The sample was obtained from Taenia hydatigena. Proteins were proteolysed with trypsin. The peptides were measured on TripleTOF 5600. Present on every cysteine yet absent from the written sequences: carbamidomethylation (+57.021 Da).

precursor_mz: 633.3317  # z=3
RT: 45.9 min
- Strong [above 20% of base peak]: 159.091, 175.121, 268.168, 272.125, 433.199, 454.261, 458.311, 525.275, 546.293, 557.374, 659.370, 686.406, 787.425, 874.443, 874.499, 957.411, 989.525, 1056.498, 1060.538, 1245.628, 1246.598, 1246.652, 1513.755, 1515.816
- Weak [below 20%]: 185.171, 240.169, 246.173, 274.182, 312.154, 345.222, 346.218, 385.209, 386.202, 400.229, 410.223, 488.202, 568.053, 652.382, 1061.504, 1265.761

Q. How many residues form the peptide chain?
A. Number of residues: 18.

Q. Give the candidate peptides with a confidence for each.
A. GDVIPGLWADGMEVLAVR (confidence 99%)

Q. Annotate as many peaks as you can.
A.
175.121	y1
274.182	y2
345.222	y3
458.311	y4
557.374	y5
686.406	y6
989.525	y9
1060.538	y10
1513.755	y14
272.125	b3
385.209	b4
400.229	y7-H2O++
159.091	immonium W

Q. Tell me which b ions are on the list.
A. b3 and b4.

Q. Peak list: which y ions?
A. y1, y2, y3, y4, y5, y6, y9, y10 and y14.

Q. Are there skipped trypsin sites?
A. No missed sites.

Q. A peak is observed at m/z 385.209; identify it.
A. Peak at m/z 385.209, assigned b4: the first 4 residues (GDVI), charge 1+.